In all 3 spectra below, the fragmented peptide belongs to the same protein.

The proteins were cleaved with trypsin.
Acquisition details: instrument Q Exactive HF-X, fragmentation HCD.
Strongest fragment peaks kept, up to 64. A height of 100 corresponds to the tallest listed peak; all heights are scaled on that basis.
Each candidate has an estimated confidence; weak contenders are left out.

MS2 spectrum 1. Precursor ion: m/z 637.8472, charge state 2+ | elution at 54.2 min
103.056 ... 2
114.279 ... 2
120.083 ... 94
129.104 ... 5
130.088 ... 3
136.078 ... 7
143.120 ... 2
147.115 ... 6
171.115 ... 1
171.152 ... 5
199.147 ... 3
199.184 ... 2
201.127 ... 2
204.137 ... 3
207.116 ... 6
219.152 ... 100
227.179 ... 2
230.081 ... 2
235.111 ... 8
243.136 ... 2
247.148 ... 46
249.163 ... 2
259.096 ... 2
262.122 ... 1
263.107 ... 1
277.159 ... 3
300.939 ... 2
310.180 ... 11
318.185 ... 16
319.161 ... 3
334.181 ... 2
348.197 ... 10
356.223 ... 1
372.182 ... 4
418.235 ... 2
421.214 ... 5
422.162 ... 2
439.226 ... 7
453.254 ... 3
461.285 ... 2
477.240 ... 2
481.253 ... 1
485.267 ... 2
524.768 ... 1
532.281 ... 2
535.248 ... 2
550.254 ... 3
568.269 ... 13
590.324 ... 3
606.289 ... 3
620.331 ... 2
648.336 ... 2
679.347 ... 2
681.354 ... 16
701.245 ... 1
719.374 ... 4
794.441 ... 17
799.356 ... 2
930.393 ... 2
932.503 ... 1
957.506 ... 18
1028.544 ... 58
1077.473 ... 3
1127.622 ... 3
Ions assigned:
| m/z | ion |
|---|---|
| 120.083 | F immonium |
| 129.104 | y1-H2O |
| 130.088 | y1-NH3 |
| 136.078 | Y immonium |
| 143.120 | internal-VA-CO |
| 147.115 | y1 |
| 171.115 | internal-VA |
| 199.184 | internal-LI-CO |
| 207.116 | internal-AY-CO |
| 219.152 | a2 |
| 227.179 | internal-LI |
| 235.111 | internal-AY |
| 243.136 | internal-IE |
| 247.148 | b2 |
| 249.163 | internal-YL-CO |
| 259.096 | internal-EE |
| 277.159 | internal-YL |
| 310.180 | y2 |
| 318.185 | b3 |
| 334.181 | internal-VAY |
| 348.197 | internal-AYL |
| 356.223 | internal-LIE |
| 372.182 | internal-IEE |
| 421.214 | y3-H2O |
| 422.162 | internal-EEY |
| 439.226 | y3 |
| 453.254 | a4 |
| 461.285 | internal-AYLI |
| 481.253 | b4 |
| 485.267 | internal-LIEE |
| 535.248 | internal-IEEY |
| 550.254 | y4-H2O |
| 568.269 | y4 |
| 681.354 | y5 |
| 794.441 | y6 |
| 957.506 | y7 |
| 1028.544 | y8 |
| 1127.622 | y9 |
Suggested sequence: FVAYLIEEYK
Match confidence: 0.99
Not ruled out: none close

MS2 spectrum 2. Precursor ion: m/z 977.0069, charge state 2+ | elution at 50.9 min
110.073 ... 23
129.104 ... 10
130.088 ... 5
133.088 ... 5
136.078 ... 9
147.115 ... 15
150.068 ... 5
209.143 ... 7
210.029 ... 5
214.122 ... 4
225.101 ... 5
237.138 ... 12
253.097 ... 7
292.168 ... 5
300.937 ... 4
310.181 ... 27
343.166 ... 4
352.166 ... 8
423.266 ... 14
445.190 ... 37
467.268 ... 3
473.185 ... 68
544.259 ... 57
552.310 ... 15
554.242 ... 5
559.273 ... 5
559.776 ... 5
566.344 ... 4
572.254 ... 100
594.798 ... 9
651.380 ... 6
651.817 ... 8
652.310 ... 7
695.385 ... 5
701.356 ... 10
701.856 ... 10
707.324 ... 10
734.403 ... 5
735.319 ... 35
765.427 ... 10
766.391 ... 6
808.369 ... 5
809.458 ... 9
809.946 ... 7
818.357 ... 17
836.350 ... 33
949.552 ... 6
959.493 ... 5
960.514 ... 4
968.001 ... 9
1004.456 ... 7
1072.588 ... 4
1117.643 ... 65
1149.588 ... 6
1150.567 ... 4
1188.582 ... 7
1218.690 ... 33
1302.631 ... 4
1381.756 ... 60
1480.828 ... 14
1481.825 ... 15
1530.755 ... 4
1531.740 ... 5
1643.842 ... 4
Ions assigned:
| m/z | ion |
|---|---|
| 110.073 | H immonium |
| 129.104 | y1-H2O |
| 130.088 | y1-NH3 |
| 136.078 | Y immonium |
| 147.115 | y1 |
| 209.143 | internal-HV-CO |
| 214.122 | internal-NV |
| 225.101 | internal-DH-CO |
| 237.138 | internal-HV |
| 253.097 | internal-DH |
| 292.168 | y2-H2O |
| 310.181 | y2 |
| 343.166 | internal-NVE |
| 352.166 | internal-DHV |
| 423.266 | y3 |
| 445.190 | a4 |
| 467.268 | internal-PALAN |
| 473.185 | b4 |
| 544.259 | a5 |
| 552.310 | y4 |
| 554.242 | b5-H2O |
| 559.273 | b10++ |
| 559.776 | b10++ isotope |
| 572.254 | b5 |
| 594.798 | b11++ |
| 651.380 | y5 |
| 651.817 | b12++ |
| 701.356 | b13++ |
| 701.856 | b13++ isotope |
| 707.324 | a6 |
| 735.319 | b6 |
| 765.427 | y6 |
| 818.357 | b7-H2O |
| 949.552 | y8 |
| 968.001 | parent-H2O++ |
| 1004.456 | b9 |
| 1117.643 | y10 |
| 1188.582 | b11 |
| 1218.690 | y11 |
| 1302.631 | b12 |
| 1381.756 | y12 |
| 1480.828 | y13 |
| 1481.825 | y13 isotope |
| 1530.755 | b14 |
| 1643.842 | b15 |
Suggested sequence: GYDHVYTPALANVELYK
Match confidence: 0.99
Not ruled out: none close

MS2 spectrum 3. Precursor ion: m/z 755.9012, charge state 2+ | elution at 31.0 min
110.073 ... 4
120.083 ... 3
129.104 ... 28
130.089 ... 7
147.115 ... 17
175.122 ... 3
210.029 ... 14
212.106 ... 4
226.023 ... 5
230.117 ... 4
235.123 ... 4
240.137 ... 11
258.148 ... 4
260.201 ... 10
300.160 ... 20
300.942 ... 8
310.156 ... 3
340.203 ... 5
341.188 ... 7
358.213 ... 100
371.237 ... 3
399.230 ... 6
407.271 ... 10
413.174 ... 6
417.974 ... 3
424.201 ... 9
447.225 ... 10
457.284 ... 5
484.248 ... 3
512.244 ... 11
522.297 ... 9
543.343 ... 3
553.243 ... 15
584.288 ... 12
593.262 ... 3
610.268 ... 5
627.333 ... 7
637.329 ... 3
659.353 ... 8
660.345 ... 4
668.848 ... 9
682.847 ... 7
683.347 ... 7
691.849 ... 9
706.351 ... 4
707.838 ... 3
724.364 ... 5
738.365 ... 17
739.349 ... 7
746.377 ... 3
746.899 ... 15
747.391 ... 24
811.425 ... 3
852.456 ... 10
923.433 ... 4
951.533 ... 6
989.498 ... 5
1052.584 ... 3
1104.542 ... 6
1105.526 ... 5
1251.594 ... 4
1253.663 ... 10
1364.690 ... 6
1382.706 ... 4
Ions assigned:
| m/z | ion |
|---|---|
| 120.083 | F immonium |
| 129.104 | y1-H2O |
| 130.089 | y1-NH3 |
| 147.115 | y1 |
| 240.137 | b2-H2O |
| 258.148 | b2 |
| 260.201 | y2 |
| 407.271 | y3 |
| 522.297 | y4 |
| 627.333 | y11++ |
| 637.329 | y5 |
| 659.353 | b6 |
| 682.847 | b12++ |
| 683.347 | y12-NH3++ |
| 691.849 | y12++ |
| 746.377 | b7 |
| 746.899 | parent-H2O++ |
| 747.391 | parent-NH3++ |
| 852.456 | y7 |
| 951.533 | y8 |
| 989.498 | b9 |
| 1052.584 | y9 |
| 1104.542 | b10 |
| 1251.594 | b11 |
| 1253.663 | y11 |
| 1364.690 | b12 |
| 1382.706 | y12 |
Suggested sequence: KESNTVSKDDFIK
Match confidence: 0.99
Not ruled out: none close

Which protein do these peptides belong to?
Threonine--tRNA ligase (thrS, A0A2X0S0J4, Brochothrix thermosphacta).

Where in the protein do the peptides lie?
GYDHVYTPALANVELYK (286-302), FVAYLIEEYK (524-533), KESNTVSKDDFIK (618-630).

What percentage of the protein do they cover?
6% of the protein: 40 of 640 residues.